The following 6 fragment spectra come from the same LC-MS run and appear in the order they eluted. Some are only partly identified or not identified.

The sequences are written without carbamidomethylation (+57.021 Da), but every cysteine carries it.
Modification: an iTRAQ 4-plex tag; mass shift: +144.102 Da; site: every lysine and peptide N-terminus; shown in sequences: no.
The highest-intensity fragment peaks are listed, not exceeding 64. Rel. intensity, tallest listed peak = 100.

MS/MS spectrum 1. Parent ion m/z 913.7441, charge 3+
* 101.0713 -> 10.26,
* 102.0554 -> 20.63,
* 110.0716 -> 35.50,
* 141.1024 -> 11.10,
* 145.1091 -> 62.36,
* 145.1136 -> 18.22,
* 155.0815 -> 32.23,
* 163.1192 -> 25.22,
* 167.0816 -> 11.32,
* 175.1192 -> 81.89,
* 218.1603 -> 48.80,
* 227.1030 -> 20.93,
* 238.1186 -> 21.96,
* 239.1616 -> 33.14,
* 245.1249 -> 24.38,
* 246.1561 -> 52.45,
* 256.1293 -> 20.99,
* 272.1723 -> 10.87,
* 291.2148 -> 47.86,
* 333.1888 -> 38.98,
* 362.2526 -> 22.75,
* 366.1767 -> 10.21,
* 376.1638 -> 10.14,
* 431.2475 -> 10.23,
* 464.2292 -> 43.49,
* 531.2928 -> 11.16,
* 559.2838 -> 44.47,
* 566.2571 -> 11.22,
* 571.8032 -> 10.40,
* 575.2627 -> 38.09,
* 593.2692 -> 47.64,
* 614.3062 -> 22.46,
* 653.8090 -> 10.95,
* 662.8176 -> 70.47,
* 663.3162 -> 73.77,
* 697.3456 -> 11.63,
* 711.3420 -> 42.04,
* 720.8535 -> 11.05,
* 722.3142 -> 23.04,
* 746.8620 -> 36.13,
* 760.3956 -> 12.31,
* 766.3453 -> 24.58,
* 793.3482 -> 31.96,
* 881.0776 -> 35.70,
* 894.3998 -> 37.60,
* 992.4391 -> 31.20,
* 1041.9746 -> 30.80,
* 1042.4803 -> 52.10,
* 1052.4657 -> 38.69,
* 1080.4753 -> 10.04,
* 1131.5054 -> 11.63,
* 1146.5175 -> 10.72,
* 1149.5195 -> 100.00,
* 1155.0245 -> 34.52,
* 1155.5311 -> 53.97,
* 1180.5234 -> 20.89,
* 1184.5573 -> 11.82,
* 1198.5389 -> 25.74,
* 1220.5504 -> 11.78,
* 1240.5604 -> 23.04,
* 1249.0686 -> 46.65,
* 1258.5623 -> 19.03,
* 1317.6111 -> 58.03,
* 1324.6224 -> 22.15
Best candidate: no peptide assigned
Precursor neutral mass: 2738.210 Da

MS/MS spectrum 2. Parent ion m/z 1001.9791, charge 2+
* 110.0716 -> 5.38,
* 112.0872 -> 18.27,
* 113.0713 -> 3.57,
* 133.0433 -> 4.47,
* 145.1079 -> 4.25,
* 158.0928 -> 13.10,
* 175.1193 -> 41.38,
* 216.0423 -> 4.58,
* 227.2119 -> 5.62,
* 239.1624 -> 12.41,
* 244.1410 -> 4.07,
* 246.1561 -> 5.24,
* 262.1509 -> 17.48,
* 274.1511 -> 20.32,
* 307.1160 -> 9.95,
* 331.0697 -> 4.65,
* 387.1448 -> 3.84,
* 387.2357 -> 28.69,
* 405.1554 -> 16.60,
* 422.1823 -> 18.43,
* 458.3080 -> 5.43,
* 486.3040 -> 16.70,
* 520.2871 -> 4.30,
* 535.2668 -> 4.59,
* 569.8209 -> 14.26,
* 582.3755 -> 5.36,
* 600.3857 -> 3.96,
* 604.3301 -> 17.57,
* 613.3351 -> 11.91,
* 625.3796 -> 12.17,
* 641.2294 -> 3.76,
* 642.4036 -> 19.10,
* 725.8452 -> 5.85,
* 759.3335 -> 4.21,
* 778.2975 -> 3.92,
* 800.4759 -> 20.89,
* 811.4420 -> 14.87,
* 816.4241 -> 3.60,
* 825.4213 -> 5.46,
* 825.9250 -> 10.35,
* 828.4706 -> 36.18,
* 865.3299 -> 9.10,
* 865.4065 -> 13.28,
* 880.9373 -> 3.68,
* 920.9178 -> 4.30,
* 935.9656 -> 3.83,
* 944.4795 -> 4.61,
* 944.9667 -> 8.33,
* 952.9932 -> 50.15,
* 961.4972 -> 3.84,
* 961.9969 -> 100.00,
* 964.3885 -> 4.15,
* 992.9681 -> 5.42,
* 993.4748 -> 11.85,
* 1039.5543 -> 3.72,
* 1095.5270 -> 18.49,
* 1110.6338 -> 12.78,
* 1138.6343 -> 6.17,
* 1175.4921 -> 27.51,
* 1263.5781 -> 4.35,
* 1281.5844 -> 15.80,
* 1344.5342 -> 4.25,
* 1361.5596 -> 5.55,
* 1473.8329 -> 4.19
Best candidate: no peptide assigned
Precursor neutral mass: 2001.944 Da

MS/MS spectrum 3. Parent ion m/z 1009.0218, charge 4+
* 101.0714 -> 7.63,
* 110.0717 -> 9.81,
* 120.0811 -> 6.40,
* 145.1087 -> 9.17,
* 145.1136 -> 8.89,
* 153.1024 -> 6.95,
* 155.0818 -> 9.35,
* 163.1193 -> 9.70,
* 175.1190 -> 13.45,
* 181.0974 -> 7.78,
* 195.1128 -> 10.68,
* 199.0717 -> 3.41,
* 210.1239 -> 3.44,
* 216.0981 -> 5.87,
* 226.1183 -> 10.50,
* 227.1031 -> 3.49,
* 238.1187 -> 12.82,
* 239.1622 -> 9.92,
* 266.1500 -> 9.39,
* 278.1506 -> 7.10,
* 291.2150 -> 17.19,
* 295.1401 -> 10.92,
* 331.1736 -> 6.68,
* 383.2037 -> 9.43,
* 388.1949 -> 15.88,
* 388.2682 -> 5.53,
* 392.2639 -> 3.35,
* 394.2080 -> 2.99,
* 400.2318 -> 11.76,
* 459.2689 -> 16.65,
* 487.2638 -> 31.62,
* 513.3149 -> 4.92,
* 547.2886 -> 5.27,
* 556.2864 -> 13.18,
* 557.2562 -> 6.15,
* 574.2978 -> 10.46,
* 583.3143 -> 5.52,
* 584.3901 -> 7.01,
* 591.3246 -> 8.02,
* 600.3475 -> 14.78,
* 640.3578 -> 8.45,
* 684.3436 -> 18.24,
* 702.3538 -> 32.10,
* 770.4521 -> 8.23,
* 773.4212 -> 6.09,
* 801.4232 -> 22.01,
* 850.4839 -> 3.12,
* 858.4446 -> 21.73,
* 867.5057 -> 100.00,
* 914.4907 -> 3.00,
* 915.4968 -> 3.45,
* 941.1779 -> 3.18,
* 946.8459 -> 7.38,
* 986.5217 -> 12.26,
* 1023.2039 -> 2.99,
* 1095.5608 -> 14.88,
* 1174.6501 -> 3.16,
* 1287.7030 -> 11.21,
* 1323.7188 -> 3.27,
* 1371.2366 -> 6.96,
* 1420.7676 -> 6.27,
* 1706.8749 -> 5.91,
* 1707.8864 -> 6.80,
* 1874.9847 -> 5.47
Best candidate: no reliable match
Precursor neutral mass: 4032.058 Da

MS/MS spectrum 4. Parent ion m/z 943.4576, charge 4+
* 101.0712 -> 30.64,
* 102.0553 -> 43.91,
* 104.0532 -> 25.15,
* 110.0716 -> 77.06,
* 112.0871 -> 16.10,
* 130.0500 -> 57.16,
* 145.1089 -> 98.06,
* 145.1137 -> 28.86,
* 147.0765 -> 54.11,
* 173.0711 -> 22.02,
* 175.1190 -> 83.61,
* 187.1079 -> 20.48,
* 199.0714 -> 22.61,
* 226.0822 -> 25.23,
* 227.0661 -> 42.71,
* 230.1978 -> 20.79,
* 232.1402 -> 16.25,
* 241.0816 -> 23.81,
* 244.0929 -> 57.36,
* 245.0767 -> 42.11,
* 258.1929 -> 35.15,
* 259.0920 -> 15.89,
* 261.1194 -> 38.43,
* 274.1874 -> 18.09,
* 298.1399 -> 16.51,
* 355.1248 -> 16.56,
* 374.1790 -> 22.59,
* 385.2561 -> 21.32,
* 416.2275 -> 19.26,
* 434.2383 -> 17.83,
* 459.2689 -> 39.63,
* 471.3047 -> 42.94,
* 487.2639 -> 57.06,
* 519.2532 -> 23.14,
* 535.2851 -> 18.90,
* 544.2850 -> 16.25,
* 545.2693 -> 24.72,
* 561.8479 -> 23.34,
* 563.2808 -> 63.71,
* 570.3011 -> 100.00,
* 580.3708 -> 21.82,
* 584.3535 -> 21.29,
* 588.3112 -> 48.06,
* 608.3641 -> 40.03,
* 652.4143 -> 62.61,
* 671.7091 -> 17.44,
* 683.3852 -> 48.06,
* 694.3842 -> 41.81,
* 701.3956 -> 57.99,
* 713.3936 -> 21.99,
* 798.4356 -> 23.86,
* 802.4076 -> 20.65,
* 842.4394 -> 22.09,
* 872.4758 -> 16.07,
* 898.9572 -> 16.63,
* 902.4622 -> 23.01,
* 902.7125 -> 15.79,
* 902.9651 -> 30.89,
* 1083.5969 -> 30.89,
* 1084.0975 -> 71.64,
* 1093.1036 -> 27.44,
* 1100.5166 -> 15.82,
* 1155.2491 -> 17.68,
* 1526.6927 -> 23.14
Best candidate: unassigned
Precursor neutral mass: 3769.801 Da

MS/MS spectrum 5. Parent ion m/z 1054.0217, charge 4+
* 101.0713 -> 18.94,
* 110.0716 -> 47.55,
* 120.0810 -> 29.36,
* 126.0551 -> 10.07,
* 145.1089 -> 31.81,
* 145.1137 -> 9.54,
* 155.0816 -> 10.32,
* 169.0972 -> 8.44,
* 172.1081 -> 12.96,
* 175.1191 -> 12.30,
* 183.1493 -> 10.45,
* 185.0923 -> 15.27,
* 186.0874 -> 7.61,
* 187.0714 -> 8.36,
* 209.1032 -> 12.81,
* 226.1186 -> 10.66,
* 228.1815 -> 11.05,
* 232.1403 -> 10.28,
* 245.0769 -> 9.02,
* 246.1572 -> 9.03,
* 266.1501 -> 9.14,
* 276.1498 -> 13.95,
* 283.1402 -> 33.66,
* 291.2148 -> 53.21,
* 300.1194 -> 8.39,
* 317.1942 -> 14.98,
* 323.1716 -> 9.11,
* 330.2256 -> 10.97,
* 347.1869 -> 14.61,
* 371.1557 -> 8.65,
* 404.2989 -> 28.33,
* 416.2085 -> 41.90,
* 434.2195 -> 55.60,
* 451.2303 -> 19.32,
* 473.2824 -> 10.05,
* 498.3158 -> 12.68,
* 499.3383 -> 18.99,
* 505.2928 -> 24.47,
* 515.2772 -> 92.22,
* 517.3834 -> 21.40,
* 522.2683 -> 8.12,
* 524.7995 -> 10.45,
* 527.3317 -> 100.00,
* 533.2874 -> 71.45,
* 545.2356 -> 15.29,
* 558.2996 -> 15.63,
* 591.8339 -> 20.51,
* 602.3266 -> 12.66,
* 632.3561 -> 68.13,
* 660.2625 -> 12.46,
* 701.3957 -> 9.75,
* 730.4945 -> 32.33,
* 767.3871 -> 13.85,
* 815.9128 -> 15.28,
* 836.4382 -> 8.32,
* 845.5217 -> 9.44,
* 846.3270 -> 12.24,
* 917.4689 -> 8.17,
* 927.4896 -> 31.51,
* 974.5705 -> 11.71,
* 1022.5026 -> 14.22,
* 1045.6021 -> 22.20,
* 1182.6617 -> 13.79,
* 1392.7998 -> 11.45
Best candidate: unidentified
Precursor neutral mass: 4212.058 Da

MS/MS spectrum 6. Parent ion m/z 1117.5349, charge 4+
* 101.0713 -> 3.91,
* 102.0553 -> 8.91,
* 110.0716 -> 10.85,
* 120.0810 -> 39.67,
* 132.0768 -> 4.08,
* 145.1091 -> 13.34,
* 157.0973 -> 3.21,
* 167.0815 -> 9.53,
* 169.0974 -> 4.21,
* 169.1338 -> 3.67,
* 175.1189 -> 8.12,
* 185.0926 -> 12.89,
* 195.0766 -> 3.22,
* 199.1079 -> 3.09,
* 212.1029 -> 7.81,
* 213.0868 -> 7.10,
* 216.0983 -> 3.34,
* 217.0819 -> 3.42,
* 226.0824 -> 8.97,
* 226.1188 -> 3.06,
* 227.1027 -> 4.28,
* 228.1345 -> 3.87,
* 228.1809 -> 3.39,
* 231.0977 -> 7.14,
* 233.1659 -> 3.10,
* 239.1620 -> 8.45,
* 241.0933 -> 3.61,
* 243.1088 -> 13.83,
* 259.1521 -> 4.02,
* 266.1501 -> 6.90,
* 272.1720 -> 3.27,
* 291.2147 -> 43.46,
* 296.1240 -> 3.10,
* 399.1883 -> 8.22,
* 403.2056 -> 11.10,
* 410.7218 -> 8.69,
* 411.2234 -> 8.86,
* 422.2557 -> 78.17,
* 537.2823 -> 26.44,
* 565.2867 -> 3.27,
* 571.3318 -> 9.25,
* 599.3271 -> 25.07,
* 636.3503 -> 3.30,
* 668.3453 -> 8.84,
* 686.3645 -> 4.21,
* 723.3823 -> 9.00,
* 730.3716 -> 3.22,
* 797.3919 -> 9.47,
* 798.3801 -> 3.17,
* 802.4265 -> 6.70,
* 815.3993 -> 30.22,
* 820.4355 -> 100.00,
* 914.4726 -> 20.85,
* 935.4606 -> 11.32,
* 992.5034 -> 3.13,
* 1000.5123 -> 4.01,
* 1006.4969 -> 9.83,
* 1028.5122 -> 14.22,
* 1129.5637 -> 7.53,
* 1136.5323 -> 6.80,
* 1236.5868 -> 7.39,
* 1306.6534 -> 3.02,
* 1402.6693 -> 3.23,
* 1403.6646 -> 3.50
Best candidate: not identified
Precursor neutral mass: 4466.110 Da

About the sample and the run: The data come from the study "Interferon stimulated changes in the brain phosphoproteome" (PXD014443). Sample from Mus musculus. Sample conditions: material: primary astrocytes; extract: singly phosphorylated peptides; fraction: 2. The peptides result from digestion with trypsin. Instrument | Q Exactive.